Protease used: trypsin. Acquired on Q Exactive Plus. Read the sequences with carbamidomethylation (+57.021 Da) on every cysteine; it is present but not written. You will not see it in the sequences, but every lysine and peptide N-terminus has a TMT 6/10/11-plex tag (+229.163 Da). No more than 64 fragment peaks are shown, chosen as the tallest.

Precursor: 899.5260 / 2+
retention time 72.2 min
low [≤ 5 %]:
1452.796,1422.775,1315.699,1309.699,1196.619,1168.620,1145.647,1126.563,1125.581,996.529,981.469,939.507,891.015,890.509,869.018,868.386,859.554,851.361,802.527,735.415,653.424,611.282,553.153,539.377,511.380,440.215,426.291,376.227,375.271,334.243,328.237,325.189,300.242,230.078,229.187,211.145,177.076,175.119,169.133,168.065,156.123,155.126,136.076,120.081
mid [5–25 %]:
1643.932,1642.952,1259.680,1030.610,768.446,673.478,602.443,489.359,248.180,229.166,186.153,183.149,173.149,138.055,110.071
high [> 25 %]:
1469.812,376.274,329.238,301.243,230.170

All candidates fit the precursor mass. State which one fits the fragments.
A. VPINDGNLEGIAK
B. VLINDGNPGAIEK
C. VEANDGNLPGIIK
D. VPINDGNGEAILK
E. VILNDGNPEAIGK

D
Looking at matched b and y ions, we get 14 for A, 5 for B, 9 for C, 22 for D and 5 for E.

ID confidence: high, 99%
Fragment matches: int. PI-CO = 183.149, int. PI = 211.145, int. ND = 230.078, tag ion = 230.170, a1 = 301.243, int. PIN = 325.189, b1 = 329.238, y1 = 376.274, b2 = 426.291, int. PIND = 440.215, y2 = 489.359, a3 = 511.380, b3 = 539.377, y3 = 602.443, int. PINDGN = 611.282, b4 = 653.424, y4 = 673.478, y12 2+ = 735.415, b5 = 768.446, y5 = 802.527, y6 = 859.554, precursor-H2O 2+ = 890.509, precursor-NH3 2+ = 891.015, b7 = 939.507, b8 = 996.529, y8 = 1030.610, b9 = 1125.581, y9 = 1145.647, a10 = 1168.620, b10 = 1196.619, y10 = 1259.680, b11 = 1309.699, b12 = 1422.775, y12-NH3 = 1452.796, y12 = 1469.812